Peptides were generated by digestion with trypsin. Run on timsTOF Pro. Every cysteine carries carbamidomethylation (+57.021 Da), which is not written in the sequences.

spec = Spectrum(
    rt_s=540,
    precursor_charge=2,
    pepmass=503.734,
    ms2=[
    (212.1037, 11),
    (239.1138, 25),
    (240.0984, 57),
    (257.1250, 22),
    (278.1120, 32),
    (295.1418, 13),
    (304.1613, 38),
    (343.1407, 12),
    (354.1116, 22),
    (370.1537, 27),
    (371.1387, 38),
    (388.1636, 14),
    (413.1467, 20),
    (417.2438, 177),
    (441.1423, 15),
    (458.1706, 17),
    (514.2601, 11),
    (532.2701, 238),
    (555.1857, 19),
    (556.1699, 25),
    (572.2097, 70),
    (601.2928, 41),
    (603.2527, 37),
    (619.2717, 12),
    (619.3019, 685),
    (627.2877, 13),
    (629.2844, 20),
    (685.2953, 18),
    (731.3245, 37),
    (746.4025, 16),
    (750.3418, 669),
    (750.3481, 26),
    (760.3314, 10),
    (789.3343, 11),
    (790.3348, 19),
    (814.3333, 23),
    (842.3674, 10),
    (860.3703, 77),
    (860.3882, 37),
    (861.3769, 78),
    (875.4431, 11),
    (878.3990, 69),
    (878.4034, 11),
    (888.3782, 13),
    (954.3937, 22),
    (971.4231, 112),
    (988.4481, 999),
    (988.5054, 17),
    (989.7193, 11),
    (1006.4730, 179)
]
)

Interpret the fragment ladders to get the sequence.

Since the precursor at m/z 503.734 has charge 2+, its neutral mass is 1005.453 Da.

From the C-terminus, the y series, with water plus one proton (19.018) as its origin:
y2 304.1613: +285.1435 = possibly E + R, or V + W
y3 417.2438: +113.0825 = L/I
y4 532.2701: +115.0263 = D
y5 619.3019: +87.0318 = S
y6 750.3481: +131.0462 = M
y7 878.4034: +128.0553 = Q
Last y ion to whole peptide (MH+): 128.06 = Q

Reading from the N-terminal end, the b series starts at a proton (1.007):
b2 257.1250: +256.1177 = a gap consistent with Q + Q
b3 388.1636: +131.0386 = M

Sequence with mass gaps: QQMSDL{285.1435}. L is written for L/I.

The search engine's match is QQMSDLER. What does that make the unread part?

ER accounts for the 285.1435 gap (calc. 285.144).
Total: 1005.455 Da calculated, 1005.453 Da from the precursor.

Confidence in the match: confident
Assigned peaks: 239.1138: b2-H2O | 240.0984: b2-NH3 | 257.1250: b2 | 304.1613: y2 | 370.1537: b3-H2O | 371.1387: b3-NH3 | 388.1636: b3 | 417.2438: y3 | 458.1706: b4-NH3 | 514.2601: y4-H2O | 532.2701: y4 | 572.2097: b5-H2O | 601.2928: y5-H2O | 619.3019: y5 | 685.2953: b6-H2O | 750.3481: y6 | 814.3333: b7-H2O | 860.3882: y7-H2O | 861.3769: y7-NH3 | 878.4034: y7